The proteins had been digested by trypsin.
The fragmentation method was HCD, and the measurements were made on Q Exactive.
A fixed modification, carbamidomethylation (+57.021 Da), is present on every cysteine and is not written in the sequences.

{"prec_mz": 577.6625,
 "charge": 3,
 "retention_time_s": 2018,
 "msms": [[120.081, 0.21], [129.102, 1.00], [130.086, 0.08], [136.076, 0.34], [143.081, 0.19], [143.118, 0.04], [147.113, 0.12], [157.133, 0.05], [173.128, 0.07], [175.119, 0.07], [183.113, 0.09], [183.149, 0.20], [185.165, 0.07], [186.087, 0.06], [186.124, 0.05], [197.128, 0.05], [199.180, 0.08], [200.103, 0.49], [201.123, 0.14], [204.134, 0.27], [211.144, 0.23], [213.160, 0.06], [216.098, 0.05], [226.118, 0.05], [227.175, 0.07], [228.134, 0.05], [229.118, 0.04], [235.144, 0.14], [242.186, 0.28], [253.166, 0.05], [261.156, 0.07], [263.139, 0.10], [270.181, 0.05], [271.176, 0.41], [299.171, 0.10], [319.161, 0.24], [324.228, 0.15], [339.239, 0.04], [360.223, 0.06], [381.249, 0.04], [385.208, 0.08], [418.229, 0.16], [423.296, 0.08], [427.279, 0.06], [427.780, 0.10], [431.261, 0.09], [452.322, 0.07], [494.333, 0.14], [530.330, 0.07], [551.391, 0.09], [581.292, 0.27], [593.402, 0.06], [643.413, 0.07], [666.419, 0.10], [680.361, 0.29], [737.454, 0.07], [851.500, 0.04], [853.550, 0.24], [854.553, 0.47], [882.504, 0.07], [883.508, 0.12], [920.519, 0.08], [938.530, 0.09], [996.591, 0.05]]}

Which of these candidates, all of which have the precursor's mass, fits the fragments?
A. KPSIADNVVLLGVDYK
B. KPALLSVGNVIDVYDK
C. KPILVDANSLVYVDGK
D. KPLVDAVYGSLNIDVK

Answer: C
For the b and y ions, the match counts are 2 for A, 1 for B, 13 for C and 2 for D.

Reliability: 0.99
Explained peaks:
y1-18: 129.102
imm(Y): 136.076
y6: 680.361
y5: 581.292
y2: 204.134
y3: 319.161
y4: 418.229
internal PIL: 324.228
y1: 147.113
b6: 666.419
b9: 938.530
b5: 551.391
y1-17: 130.086
b9-18: 920.519
internal PILV: 423.296
b7: 737.454
b4: 452.322
b7-18(2+): 360.223
y2-18: 186.124
b8: 851.500
b3: 339.239